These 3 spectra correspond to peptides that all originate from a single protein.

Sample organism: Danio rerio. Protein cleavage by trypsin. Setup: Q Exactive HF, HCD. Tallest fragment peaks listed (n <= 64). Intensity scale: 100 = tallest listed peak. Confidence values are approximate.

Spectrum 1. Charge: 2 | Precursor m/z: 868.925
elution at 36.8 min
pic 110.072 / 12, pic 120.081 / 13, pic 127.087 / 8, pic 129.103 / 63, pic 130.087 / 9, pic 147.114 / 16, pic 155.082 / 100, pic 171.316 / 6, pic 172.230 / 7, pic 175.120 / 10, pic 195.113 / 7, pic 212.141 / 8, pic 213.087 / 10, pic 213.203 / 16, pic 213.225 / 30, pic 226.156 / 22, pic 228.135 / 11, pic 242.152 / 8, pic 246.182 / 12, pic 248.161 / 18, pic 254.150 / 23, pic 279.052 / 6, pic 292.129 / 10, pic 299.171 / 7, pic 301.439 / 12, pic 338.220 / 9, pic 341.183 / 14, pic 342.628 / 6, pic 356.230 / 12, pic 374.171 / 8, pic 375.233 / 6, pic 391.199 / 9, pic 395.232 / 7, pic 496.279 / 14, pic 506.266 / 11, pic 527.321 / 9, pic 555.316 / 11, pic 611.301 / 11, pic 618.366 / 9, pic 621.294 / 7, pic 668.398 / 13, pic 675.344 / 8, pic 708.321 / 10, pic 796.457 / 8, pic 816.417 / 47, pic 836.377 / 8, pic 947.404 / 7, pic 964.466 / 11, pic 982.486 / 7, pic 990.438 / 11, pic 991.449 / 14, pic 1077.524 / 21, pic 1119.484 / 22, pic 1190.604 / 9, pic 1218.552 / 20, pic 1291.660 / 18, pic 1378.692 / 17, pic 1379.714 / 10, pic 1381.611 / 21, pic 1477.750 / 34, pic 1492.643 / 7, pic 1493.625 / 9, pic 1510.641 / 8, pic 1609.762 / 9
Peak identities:
  120.081 Imm-F
  129.103 y1-H2O
  130.087 y1-NH3
  147.114 y1
  248.161 y2
  338.220 b3-H2O
  356.230 b3
  391.199 internal VQY
  395.232 y3
  496.279 y4
  506.266 b8(2+)
  611.301 y5
  618.366 b5
  621.294 b10(2+)
  708.321 y6-H2O
  990.438 y8
  991.449 y8+i
  1119.484 y9
  1218.552 y10
  1381.611 y11
  1492.643 y12-NH3
Sequence: KVQYVEYTDDTFTK
Confidence: 0.99

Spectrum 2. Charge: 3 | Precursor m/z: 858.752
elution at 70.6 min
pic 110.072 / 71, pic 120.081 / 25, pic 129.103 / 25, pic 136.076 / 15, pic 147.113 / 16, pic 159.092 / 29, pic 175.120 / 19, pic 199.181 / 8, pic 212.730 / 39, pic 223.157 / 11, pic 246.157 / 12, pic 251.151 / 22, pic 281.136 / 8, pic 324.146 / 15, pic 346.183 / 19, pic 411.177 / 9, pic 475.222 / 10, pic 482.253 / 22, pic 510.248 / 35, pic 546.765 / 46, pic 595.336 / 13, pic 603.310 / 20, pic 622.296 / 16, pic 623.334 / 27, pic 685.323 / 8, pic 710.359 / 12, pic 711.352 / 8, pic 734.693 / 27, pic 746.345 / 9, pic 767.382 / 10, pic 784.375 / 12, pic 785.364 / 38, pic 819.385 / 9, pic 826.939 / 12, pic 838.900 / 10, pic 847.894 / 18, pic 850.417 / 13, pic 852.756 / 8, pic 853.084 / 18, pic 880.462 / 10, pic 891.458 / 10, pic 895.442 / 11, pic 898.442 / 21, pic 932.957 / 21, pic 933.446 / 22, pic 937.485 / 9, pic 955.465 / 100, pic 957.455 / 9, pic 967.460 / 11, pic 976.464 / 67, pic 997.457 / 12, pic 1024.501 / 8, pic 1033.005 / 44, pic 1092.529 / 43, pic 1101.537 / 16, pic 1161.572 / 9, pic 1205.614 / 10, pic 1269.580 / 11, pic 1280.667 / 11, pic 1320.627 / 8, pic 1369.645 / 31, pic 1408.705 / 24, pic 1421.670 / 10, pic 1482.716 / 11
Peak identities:
  110.072 Imm-H
  120.081 Imm-F
  136.076 Imm-Y
  159.092 Imm-W
  175.120 y1
  223.157 internal HL-CO
  251.151 internal HL
  324.146 internal WH
  346.183 y3
  411.177 internal SWH
  475.222 y4
  482.253 a4
  510.248 b4
  546.765 y9(2+)
  595.336 a5
  603.310 y10(2+)
  622.296 y5
  623.334 b5
  685.323 b13(2+)
  710.359 b6
  711.352 y12(2+)
  734.693 y20(3+)
  767.382 b7
  785.364 y6
  819.385 y14(2+)
  838.900 b16(2+)
  847.894 y15(2+)
  852.756 prec-H2O(3+)
  853.084 prec-NH3(3+)
  880.462 b8
  895.442 b17(2+)
  898.442 y7
  932.957 y17(2+)
  937.485 b9
  955.465 y8
  967.460 y18-H2O(2+)
  976.464 y18(2+)
  1024.501 b10
  1033.005 y19(2+)
  1092.529 y9
  1101.537 y20(2+)
  1205.614 y10
  1320.627 y11
  1369.645 b13
  1421.670 y12
  1482.716 b14
Sequence: VSWHLSGLGSETDIHGLYFEGNR
Confidence: 0.99

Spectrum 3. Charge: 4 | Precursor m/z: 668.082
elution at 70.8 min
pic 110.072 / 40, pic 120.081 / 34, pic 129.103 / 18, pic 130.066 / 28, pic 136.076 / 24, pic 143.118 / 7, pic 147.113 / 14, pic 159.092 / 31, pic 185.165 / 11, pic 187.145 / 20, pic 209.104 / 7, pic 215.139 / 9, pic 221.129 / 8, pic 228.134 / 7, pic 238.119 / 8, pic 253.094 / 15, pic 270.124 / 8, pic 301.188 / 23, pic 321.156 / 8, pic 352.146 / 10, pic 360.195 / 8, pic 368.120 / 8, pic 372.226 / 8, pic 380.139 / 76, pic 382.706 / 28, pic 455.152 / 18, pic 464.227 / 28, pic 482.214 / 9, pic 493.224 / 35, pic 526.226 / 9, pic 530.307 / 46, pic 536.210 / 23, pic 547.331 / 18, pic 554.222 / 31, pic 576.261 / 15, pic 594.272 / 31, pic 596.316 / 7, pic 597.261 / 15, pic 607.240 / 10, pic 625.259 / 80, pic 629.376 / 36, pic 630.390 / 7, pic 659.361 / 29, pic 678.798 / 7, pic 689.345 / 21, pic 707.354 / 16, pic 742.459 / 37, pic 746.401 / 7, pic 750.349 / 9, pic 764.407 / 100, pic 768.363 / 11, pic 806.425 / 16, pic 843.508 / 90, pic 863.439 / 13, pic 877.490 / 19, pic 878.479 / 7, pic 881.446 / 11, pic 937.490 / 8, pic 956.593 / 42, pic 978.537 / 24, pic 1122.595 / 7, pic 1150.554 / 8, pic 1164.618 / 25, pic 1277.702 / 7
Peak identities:
  110.072 Imm-H
  120.081 Imm-F
  129.103 y1-H2O
  136.076 Imm-Y
  147.113 y1
  159.092 Imm-W
  187.145 internal TL-CO
  209.104 internal HA
  215.139 internal TL
  253.094 b2
  301.188 y3
  368.120 b3
  372.226 y4
  382.706 y8(2+)
  455.152 b4
  464.227 internal PASHA
  482.214 b10-H2O(2+)
  526.226 a5
  536.210 b5-H2O
  554.222 b5
  596.316 y6
  597.261 a6
  625.259 b6
  746.401 y8-H2O
  764.407 y8
  877.490 y9
  978.537 y10
  1164.618 y11
  1277.702 y12
Sequence: HDDSVAPGTTFTYIWTLPASHAPGK
Confidence: 0.99

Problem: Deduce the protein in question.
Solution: ferroxidase (cp, Q7ZU12).

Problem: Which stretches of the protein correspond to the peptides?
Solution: HDDSVAPGTTFTYIWTLPASHAPGK (148-172), KVQYVEYTDDTFTK (423-436), VSWHLSGLGSETDIHGLYFEGNR (655-677).

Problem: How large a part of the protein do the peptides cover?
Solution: The peptides include 62 of the 1087 residues of the protein (6%).